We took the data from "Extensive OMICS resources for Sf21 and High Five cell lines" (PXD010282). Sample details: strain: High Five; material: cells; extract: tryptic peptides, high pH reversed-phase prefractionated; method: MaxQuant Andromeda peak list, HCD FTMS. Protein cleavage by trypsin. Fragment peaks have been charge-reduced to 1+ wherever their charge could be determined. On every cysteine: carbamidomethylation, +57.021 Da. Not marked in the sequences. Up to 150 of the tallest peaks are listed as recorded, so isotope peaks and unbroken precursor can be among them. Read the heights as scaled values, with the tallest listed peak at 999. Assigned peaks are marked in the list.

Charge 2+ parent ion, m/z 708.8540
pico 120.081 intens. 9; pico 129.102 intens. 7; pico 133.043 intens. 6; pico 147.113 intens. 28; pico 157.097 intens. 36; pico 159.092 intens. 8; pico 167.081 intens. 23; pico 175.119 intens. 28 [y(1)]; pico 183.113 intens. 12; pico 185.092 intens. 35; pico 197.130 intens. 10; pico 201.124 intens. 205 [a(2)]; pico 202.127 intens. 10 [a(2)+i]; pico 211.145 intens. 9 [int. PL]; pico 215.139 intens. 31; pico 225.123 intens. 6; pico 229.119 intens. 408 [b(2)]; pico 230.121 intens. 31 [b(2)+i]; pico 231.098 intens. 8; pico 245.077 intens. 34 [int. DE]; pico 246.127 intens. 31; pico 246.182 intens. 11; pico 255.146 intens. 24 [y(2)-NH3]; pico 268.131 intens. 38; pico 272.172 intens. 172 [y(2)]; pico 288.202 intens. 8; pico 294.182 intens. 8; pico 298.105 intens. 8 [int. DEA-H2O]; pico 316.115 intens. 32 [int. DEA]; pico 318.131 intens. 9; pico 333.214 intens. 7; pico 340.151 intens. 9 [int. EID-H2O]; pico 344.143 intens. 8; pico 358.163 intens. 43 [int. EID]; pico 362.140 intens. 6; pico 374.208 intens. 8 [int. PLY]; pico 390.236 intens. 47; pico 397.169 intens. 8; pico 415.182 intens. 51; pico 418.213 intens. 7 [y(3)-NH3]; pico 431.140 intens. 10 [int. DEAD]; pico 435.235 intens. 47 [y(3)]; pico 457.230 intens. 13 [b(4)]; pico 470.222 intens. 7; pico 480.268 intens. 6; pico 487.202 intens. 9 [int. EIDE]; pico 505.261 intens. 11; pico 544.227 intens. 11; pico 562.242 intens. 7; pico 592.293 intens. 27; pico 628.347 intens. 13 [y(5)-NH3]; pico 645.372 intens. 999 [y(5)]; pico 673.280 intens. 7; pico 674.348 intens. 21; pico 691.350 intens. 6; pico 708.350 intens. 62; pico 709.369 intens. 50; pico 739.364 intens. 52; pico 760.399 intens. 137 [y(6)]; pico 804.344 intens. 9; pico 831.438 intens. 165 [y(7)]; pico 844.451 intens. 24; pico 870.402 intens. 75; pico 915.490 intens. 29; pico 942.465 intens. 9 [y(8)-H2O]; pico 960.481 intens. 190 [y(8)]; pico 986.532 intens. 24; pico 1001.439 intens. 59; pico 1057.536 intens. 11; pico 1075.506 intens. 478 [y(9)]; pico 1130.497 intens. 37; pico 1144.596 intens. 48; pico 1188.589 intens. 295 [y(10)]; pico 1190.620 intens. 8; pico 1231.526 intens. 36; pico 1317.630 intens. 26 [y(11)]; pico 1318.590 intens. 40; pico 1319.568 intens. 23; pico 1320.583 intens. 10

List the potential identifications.
VEIDEADPLYPR
Chance of being right: 0.99
Alternative assignments: none

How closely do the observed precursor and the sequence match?
The error is +0.1 ppm relative to the theoretical m/z of 708.8539.

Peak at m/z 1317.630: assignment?
The annotation at m/z 1317.630 is y(11), which stands for the last 11 residues (EIDEADPLYPR), charge 1+.

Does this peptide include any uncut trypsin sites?
Missed cleavages: none.

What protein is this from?
Glucosidase II subunit alpha (LOC113506768, A0A7E5WX35, Trichoplusia ni), residues 95 to 106; number of other genes with the same peptide: 1.